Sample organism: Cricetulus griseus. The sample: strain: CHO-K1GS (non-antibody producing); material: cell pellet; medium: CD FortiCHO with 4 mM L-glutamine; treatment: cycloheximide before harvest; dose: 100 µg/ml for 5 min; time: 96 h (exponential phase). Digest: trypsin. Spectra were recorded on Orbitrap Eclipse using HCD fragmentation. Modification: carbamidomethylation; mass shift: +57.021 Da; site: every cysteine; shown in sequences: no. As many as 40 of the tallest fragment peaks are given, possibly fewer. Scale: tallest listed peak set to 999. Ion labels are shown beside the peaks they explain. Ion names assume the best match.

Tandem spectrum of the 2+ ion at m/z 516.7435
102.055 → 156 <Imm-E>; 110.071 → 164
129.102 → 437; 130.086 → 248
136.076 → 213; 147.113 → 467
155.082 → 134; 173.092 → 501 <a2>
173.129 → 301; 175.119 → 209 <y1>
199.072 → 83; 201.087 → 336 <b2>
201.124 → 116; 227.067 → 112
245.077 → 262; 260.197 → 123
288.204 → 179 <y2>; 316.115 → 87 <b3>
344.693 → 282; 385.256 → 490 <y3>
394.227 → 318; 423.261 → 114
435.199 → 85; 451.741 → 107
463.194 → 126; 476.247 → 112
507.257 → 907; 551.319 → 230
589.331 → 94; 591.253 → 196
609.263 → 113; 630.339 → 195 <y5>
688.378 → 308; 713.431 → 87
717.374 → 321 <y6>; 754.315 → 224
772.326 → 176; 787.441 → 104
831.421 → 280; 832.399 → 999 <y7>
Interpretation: AEDSNMPIR (99%)
Mods: none
Theoretical neutral mass: 1031.4706 Da
Share of listed intensity explained: 35%
Backbone bonds with an ion: 6 of 8
From protein: Heterochromatin protein 1-binding protein 3 (Hp1bp3, G3I486)
Location: 34-42
Protein's organism: Cricetulus griseus
Order not shown by the fragments: A1-E2, N5-M6
Probably co-isolated: EDVHQYLK [z=2] - y1 147.113, b2 245.077, y2 260.197, y3 423.261, y4 551.319, b5 609.263, y5 688.378, b6 772.326